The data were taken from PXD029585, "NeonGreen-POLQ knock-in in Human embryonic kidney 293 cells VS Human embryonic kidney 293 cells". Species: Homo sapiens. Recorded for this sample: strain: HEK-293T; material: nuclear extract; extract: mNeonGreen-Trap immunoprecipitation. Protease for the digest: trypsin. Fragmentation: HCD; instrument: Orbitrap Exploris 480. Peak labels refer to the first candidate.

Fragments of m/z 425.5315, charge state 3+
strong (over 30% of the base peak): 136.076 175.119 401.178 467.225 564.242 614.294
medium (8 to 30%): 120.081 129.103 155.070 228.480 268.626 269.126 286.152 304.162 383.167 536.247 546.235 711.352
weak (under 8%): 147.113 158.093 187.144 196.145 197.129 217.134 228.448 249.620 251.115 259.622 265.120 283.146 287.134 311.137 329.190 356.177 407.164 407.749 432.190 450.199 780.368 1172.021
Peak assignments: y1 +R = 175.12 | y2 +E = 304.16 | y3 +Y = 467.23 | y4 +F = 614.29 | y5 +P = 711.35 | y5^2 = 356.18 | b2 +ER = 286.15 | b3 +D = 401.18 | b4 +Y = 564.24 | y1-NH3 = 158.09 | y2-NH3 = 287.13 | y3-NH3 = 450.20 | b2-NH3 = 269.13 | b3-H2O = 383.17 | b4-H2O = 546.24 | a4 = 536.25 | FY-CO internal = 283.15 | FY internal = 311.14 | immonium F = 120.08 | immonium Y = 136.08
ID: ERDYPFYER
ID confidence: 99%
Mods: none
Formula: C58H79N15O18
Error: -0.1 ppm
Intensity explained: 76%
Bond coverage: 7 of 8
Source protein: RNA-binding protein 15 (RBM15, Q96T37)
Residues: 330-338
Protein's organism: Homo sapiens
Precursor neutral mass: 1273.573 Da